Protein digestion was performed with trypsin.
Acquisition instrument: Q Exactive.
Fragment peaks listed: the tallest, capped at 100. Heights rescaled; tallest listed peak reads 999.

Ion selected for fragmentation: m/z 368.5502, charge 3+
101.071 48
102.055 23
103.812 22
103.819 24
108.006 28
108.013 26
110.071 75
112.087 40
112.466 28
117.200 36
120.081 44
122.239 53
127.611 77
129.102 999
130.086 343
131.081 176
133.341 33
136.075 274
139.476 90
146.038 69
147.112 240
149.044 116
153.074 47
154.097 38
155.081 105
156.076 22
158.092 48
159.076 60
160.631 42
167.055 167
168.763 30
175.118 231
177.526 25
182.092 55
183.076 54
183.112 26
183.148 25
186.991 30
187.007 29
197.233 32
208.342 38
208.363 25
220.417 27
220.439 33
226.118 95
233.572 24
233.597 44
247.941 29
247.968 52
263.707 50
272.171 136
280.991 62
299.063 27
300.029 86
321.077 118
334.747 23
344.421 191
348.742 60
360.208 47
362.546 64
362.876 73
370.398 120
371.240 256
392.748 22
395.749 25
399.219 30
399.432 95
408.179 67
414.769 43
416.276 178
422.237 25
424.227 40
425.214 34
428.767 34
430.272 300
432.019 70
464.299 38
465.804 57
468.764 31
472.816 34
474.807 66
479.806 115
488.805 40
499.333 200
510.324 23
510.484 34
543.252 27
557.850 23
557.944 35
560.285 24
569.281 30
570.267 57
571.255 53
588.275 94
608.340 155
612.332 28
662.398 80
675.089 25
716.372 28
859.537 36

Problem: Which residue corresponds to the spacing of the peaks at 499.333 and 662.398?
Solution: gap=163.065; residue=tyrosine (Y); residue mass=163.063

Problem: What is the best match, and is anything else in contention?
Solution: QANKYKVPR
Confidence in the match: 99%

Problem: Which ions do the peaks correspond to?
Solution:
101.071	a1
112.087	imm. R-17
136.075	imm. Y
158.092	y1-17
175.118	y1
182.092	b2-18
183.076	b2-17
272.171	y2
362.546	precursor-18^3
362.876	precursor-17^3
371.240	y3
395.749	y6^2
424.227	b4-18
425.214	b4-17
499.333	y4
588.275	b5-17
662.398	y5
716.372	b6-17

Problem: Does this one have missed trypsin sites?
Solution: The missed-cleavage count is 2, with no cut after K4 and K6.

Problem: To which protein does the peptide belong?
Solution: Elongation factor G (fusA, P0A6N0, Escherichia coli), residues 129 to 137.

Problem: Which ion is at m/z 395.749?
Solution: For m/z 395.749, the assignment is y6^2: the last 6 residues (KYKVPR), charge 2+.

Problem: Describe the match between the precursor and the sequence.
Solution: Against the calculated m/z of 368.5489, the error is +3.7 ppm.